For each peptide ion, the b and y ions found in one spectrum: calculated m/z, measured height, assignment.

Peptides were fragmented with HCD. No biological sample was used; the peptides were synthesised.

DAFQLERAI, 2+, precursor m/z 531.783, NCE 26
-----
'132.102' '0.07' (y1)
'187.071' '0.21' (b2)
'203.139' '0.05' (y2)
'334.140' '0.20' (b3)
'359.240' '0.15' (y3)
'365.216' '0.07' (y6(2+))
'430.717' '0.12' (b7(2+))
'438.751' '0.38' (y7(2+))
'462.198' '0.12' (b4)
'466.235' '0.02' (b8(2+))
'474.269' '0.01' (y8(2+))
'488.283' '0.51' (y4)
'575.282' '0.06' (b5)
'601.367' '1.00' (y5)
'704.325' '0.01' (b6)
'729.425' '0.73' (y6)
'860.426' '0.08' (b7)
'876.494' '0.23' (y7)
'931.463' '0.09' (b8)
-----

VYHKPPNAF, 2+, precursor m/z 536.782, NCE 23
-----
'166.086' '0.02' (y1)
'237.123' '0.01' (y2)
'263.139' '0.10' (b2)
'400.198' '0.17' (b3)
'405.716' '1.00' (y7(2+))
'418.724' '0.05' (b7(2+))
'448.219' '0.01' (y4)
'454.243' '0.16' (b8(2+))
'487.248' '0.28' (y8(2+))
'545.272' '0.17' (y5)
'625.346' '0.01' (b5)
'673.367' '0.20' (y6)
'810.426' '0.25' (y7)
'836.441' '0.01' (b7)
'907.478' '0.01' (b8)
'973.489' '0.01' (y8)
-----

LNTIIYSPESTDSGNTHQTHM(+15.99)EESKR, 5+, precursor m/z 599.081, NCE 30
-----
'175.119' '0.26' (y1)
'228.134' '0.30' (b2)
'329.182' '0.45' (b3)
'390.246' '0.15' (y3)
'398.187' '0.15' (y6(2+))
'442.266' '0.38' (b4)
'466.716' '0.04' (y7(2+))
'517.240' '0.09' (y8(2+))
'519.289' '0.09' (y4)
'524.239' '0.11' (y13(3+))
'553.250' '0.39' (y14(3+))
'555.350' '0.28' (b5)
'581.269' '0.11' (y9(2+))
'591.592' '0.33' (y15(3+))
'625.275' '0.33' (y16(3+))
'649.799' '0.16' (y10(2+))
'654.285' '0.66' (y17(3+))
'697.299' '0.20' (y18(3+))
'718.413' '0.09' (b6)
'729.650' '1.00' (y19(3+))
'757.344' '0.07' (y12(2+))
'758.661' '0.17' (y20(3+))
'785.855' '0.27' (y13(2+))
'795.367' '0.10' (y6)
'805.445' '0.04' (b7)
'829.371' '0.46' (y14(2+))
'886.884' '0.37' (y15(2+))
'888.405' '0.09' (y23(3+))
'932.425' '0.04' (y7)
'937.408' '0.19' (y16(2+))
'980.924' '0.40' (y17(2+))
'1033.473' '0.10' (y8)
'1045.446' '0.18' (y18(2+))
'1093.972' '0.04' (y19(2+))
-----

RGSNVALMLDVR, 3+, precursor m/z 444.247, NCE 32
-----
'175.119' '0.14' (y1)
'214.130' '0.01' (b2)
'251.653' '0.01' (y4(2+))
'257.640' '0.03' (b5(2+))
'274.187' '1.00' (y2)
'293.159' '0.03' (b6(2+))
'301.162' '0.01' (b3)
'317.173' '0.01' (y5(2+))
'349.701' '0.01' (b7(2+))
'373.715' '0.01' (y6(2+))
'389.214' '0.15' (y3)
'415.205' '0.64' (b4)
'502.298' '0.25' (y4)
'514.273' '0.61' (b5)
'529.277' '0.02' (b10(2+))
'585.310' '0.49' (b6)
'633.339' '0.38' (y5)
'698.394' '0.19' (b7)
'746.423' '0.32' (y6)
'817.460' '0.07' (y7)
'829.435' '0.04' (b8)
-----

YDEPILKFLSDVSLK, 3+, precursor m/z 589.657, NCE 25
-----
'147.113' '0.03' (y1)
'260.197' '0.02' (y2)
'279.098' '0.51' (b2)
'324.682' '0.02' (y6(2+))
'347.229' '0.03' (y3)
'381.224' '0.01' (y7(2+))
'408.140' '0.21' (b3)
'430.232' '0.01' (b7(2+))
'446.297' '0.09' (y4)
'454.758' '0.02' (y8(2+))
'503.766' '0.02' (b8(2+))
'505.193' '0.01' (b4)
'518.805' '0.09' (y9(2+))
'560.308' '0.01' (b9(2+))
'561.324' '0.04' (y5)
'575.348' '0.08' (y10(2+))
'618.277' '0.04' (b5)
'631.890' '0.06' (y11(2+))
'648.356' '0.27' (y6)
'661.337' '0.01' (b11(2+))
'680.416' '1.00' (y12(2+))
'731.361' '0.05' (b6)
'744.937' '0.47' (y13(2+))
'761.440' '0.09' (y7)
'802.451' '0.64' (y14(2+))
'859.456' '0.01' (b7)
'908.509' '0.12' (y8)
'1006.524' '0.03' (b8)
'1036.604' '0.04' (y9)
'1119.609' '0.01' (b9)
'1149.688' '0.02' (y10)
'1262.772' '0.01' (y11)
'1321.667' '0.01' (b11)
-----

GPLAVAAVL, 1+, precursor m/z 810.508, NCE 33
-----
'155.081' '0.21' (b2)
'231.170' '0.07' (y2)
'268.166' '0.56' (b3)
'339.203' '1.00' (b4)
'438.271' '0.57' (b5)
'509.308' '0.65' (b6)
'580.345' '0.70' (b7)
'679.414' '0.12' (b8)
-----

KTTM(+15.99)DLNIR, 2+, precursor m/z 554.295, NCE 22
-----
'175.119' '0.06' (y1)
'230.150' '0.16' (b2)
'439.724' '0.09' (y7(2+))
'490.247' '0.18' (y8(2+))
'515.330' '0.45' (y4)
'593.260' '0.30' (b5)
'630.357' '0.10' (y5)
'777.392' '0.09' (y6)
'820.387' '0.04' (b7)
'878.440' '0.47' (y7)
'979.488' '1.00' (y8)
-----

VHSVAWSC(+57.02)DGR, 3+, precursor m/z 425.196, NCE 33
-----
'175.119' '0.17' (y1)
'232.140' '1.00' (y2)
'237.135' '0.64' (b2)
'254.103' '0.10' (y4(2+))
'297.619' '0.06' (y5(2+))
'324.167' '0.35' (b3)
'340.679' '0.02' (b6(2+))
'347.167' '0.50' (y3)
'423.235' '0.08' (b4)
'494.272' '0.44' (b5)
'507.198' '0.69' (y4)
'594.230' '0.97' (y5)
'680.352' '0.04' (b6)
'767.383' '0.01' (b7)
'780.309' '0.08' (y6)
'851.346' '0.02' (y7)
-----